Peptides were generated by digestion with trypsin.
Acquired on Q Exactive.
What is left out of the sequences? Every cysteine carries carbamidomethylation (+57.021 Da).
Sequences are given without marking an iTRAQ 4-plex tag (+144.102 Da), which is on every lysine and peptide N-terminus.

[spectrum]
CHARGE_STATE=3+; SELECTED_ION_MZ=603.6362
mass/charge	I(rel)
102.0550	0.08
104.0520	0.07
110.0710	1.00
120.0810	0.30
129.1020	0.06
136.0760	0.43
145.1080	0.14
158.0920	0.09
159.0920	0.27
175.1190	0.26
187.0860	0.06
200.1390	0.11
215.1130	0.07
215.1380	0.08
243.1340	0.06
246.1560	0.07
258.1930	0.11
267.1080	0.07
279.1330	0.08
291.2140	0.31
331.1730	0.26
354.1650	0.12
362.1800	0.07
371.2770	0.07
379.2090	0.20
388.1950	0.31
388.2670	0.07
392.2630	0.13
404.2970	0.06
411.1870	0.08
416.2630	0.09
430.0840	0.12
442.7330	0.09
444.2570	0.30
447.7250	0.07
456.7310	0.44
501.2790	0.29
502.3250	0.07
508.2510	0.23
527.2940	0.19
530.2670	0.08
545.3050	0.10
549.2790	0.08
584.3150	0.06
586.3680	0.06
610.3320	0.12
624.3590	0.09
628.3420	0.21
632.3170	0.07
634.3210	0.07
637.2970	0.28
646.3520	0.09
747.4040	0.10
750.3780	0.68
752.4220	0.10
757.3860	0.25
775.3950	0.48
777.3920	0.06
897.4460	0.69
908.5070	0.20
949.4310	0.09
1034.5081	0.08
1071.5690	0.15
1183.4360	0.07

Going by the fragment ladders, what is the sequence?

At charge 3+, a precursor m/z of 603.6362 gives a neutral mass of 1807.887 Da.

y ions in order from the C-terminus, measured from water plus a proton (19.018):
y1 175.1190: +156.1012 = R
y3 379.2090: +204.0900 = tentatively F + G, order unknown
y4 508.2510: +129.0420 = E
y5 637.2970: +129.0460 = E
y6 750.3780: +113.0810 = L/I
y7 897.4460: +147.0680 = F
y8 1034.5081: +137.0621 = H
What remains between the final y ion and the whole peptide (MH+)? 774.39 = an unassigned stretch

Starting from a proton (1.007), the b series reads from the N-terminus:
b? 331.1730: +330.1657 = tentatively W, or A + D, or E + G, after taking off the terminal +144.10, order unknown
b? 444.2570: +113.0840 = L/I
b? 545.3050: +101.0480 = T
b? 646.3520: +101.0470 = T
b? 775.3950: +129.0430 = E

That gives <gap 330.1657>LTTEHFLEE<gap 204.0900>R; these steps do not settle the rest. L is written for L/I.

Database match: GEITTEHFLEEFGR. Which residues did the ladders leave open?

(+144.10)-GE accounts for the 330.1657 gap (calc. 330.166).
FG accounts for the 204.0900 gap (calc. 204.090).
Its calculated mass is 1807.886 Da, and the precursor gives 1807.887.

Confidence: 99%
Peak identities:
175.1190 y1
379.2090 y3
508.2510 y4
637.2970 y5
750.3780 y6
897.4460 y7
1034.5081 y8
331.1730 b2
444.2570 b3
545.3050 b4
646.3520 b5
775.3950 b6
456.7310 b7(2+)
530.2670 b8(2+)
158.0920 y1-NH3
215.1130 y2-NH3
362.1800 y3-NH3
527.2940 b4-H2O
628.3420 b5-H2O
757.3860 b6-H2O
447.7250 b7-H2O(2+)
416.2630 a3
747.4040 a6
215.1380 internal-IT
243.1340 internal-EI
267.1080 internal-EH
102.0550 imm(E)
110.0710 imm(H)
120.0810 imm(F)
145.1080 tag ion